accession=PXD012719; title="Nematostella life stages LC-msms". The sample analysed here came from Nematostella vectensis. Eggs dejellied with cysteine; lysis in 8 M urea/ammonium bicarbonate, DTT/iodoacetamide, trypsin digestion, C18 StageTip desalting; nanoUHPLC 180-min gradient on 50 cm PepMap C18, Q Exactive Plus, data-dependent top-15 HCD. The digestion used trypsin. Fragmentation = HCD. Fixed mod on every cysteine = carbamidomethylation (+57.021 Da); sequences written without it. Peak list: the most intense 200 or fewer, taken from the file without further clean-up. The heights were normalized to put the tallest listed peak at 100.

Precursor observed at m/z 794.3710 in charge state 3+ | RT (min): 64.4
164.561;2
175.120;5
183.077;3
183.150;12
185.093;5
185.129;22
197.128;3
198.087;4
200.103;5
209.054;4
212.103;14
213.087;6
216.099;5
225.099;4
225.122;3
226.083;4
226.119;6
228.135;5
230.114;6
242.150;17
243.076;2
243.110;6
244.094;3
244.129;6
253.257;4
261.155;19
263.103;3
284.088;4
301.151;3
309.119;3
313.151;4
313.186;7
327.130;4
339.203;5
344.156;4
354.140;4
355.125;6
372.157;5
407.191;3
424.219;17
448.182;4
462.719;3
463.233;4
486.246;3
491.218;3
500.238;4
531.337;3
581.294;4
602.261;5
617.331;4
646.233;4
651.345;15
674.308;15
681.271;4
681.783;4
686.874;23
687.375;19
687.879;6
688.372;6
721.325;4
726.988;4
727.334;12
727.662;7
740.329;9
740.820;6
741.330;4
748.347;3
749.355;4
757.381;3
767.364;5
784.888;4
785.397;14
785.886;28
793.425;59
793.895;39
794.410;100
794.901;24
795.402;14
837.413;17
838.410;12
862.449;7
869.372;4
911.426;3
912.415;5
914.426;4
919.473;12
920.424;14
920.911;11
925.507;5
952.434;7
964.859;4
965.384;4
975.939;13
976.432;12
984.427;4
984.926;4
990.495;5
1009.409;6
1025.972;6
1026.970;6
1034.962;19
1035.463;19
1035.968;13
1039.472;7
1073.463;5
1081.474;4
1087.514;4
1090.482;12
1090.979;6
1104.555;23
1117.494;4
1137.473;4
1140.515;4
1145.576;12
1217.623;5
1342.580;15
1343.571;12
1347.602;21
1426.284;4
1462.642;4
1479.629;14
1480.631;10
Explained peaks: 261.155 y2 +NK, 424.219 y3 +Y, 651.345 y5 +NL, 837.413 y7 +GE, 952.434 y8 +D, 1039.472 y9 +S, 1140.515 y10 +T, 1342.580 y12 +SD, 1479.629 y13 +H, 740.329 y13++, 984.427 y17++, 1034.962 y18++ +T, 185.129 b2 +LA, 313.186 b3 +Q, 244.129 y2-NH3, 407.191 y3-NH3, 975.939 y17-NH3++, 1025.972 y18-H2O++, 1090.482 y19-NH3++, 785.397 b7-H2O, 301.151 internal-AQT, 344.156 internal-TQN, 838.410 y7 13C, 984.926 y17++ 13C, 1035.463 y18++ 13C, 1035.968 y18++ 13C2, 1090.979 y19-NH3++ 13C, 1480.631 y13 13C
Proposed sequence: LAQTQNFVHSDTSDGENLYNK, 0.99
Precursor mass error: -0.8 ppm
Explained intensity: 27%
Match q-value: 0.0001
Protein: ShKT domain-containing protein (NEMVEDRAFT_v1g221063, A7T1T5)
Taxon: Nematostella vectensis
Neutral mass: 2380.091 Da
Order not shown by the fragments: L1-A2, Q5-V8, S10-D11, G15-E16, N17-L18, N20-K21